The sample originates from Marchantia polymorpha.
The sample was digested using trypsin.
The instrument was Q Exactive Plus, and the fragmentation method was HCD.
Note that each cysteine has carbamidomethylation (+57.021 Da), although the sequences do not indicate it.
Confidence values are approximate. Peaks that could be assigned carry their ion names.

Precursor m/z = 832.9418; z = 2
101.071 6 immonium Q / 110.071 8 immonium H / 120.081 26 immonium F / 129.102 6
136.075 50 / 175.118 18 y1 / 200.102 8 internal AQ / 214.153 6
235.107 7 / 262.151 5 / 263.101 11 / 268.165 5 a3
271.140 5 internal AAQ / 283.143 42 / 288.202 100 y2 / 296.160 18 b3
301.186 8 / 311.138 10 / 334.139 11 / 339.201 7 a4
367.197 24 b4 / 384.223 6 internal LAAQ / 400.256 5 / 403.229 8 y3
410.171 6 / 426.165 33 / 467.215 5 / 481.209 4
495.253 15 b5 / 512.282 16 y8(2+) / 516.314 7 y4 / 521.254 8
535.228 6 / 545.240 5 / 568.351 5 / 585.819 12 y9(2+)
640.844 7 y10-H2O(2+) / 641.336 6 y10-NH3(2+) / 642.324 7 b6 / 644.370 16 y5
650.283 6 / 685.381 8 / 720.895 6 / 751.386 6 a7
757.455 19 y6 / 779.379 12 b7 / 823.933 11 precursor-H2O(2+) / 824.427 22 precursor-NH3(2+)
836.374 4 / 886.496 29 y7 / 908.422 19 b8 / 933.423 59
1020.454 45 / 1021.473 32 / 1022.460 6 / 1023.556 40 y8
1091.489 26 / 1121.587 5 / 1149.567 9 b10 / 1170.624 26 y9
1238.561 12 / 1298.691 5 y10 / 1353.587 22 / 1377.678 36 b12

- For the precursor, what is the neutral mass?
  Taking the proton mass 1.00728 off the m/z and then multiplying by 2 gives 1663.869 Da.

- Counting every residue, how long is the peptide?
  Its length is 14 residues.

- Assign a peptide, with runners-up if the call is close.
  * [Gln->pyro-Glu]-QLAAQFHEIQLDLR (0.99)
Another precursor seems to contribute: YFDFASPWEQMSR, 2+, precursor 832.36. Ions: 262.151 -> y2; 311.138 -> b2; 426.165 -> b3; 836.374 -> y6; 933.423 -> y7; 1020.454 -> y8; 1091.489 -> y9; 1238.561 -> y10; 1353.587 -> y11